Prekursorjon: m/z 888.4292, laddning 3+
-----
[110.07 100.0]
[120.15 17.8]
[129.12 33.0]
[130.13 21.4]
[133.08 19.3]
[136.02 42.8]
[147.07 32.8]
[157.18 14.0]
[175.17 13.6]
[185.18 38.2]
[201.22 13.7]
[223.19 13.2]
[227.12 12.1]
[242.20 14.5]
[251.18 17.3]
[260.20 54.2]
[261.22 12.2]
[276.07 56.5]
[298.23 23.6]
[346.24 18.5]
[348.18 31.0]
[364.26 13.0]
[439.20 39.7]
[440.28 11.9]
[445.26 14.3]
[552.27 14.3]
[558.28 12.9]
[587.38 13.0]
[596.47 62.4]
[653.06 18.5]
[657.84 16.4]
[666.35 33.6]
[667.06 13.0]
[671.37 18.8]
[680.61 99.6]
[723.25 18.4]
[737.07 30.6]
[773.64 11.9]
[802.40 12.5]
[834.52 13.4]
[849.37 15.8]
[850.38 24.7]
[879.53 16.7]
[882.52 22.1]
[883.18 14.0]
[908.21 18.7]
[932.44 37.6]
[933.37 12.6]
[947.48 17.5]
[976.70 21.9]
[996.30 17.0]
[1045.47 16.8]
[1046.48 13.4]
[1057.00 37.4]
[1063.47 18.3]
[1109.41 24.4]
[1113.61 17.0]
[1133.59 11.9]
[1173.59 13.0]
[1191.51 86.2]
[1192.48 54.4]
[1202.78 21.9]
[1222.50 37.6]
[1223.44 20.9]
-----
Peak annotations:
147.07: y1
260.20: y2
947.48: y8
1191.51: y10
596.47: y10²⁺
653.06: y11²⁺
834.52: y14²⁺
908.21: y15²⁺
976.70: y16²⁺
1057.00: y17²⁺
276.07: b2
439.20: b3
552.27: b4
849.37: b6
996.30: b7
1109.41: b8
1222.50: b9
680.61: b10²⁺
737.07: b11²⁺
1202.78: b19²⁺
129.12: y1-H2O
242.20: y2-H2O
1173.59: y10-H2O
587.38: y10-H2O²⁺
671.37: b10-H2O²⁺
882.52: prec-H2O³⁺
110.07: immonium H
120.15: immonium F
136.02: immonium Y
440.28: b3 13C
1192.48: y10 13C
1223.44: b9 13C
Peptide candidates:
  DC(cam)YIC(cam)HFLLHLPFTGREEDLK	0.99
Modified residues: carbamidomethylation on C2 and carbamidomethylation on C5 | Calculated monoisotopic mass: 2662.2672 Da | Mass error: -0.5 ppm | Share of listed intensity explained: 65% | Backbone bonds with an ion: 13 of 20 | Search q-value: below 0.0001

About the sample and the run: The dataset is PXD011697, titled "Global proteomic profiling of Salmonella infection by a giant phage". In terms of species, the sample is from Salmonella phage SPN3US. Conditions of this sample: material: cells; medium: M9CA medium with glucose. The digesting enzyme was trypsin. What were the spectra measured on? Orbitrap Fusion Lumos. The fragment scans are low resolution (about ±0.5 m/z).